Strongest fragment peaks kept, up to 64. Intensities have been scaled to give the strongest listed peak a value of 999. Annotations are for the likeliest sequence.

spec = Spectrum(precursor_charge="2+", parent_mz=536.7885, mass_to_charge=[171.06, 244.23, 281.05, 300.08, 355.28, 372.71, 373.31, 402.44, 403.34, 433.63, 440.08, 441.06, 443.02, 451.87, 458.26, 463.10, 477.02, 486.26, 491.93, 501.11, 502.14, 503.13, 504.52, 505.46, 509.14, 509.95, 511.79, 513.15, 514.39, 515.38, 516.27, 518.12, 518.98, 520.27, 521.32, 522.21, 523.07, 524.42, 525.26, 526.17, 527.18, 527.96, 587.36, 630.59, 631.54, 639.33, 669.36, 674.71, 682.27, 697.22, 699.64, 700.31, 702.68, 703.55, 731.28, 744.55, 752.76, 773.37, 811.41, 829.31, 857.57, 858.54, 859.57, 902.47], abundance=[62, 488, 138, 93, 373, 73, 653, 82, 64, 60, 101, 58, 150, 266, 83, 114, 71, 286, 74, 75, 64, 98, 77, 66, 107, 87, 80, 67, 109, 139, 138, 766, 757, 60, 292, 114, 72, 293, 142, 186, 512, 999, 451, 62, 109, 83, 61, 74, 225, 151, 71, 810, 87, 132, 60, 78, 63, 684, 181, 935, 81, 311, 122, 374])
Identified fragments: 244.23 (y2+) | 373.31 (y3+) | 587.36 (y5+) | 773.37 (y6+) | 902.47 (y7+) | 451.87 (y7++) | 171.06 (b2+) | 300.08 (b3+) | 700.31 (b6+) | 829.31 (b7+) | 682.27 (b6-H2O+) | 811.41 (b7-H2O+) | 486.26 (y4+ or b4+) | 527.96 (p-H2O++)
Best candidate: GLEWTLEPK (high, 99%)
Chemical formula: C50H77N11O15; Bond coverage: 5 of 8; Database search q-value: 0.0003; Order taken from the database: G1-L2, T5-L6, P8-K9

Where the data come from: The study's record names Bathymodiolus thermophilus and Bathymodiolus azoricus. Recorded for this sample: material: gill tissue. Proteolysis was carried out with trypsin. Fragment tolerance: 0.5 m/z.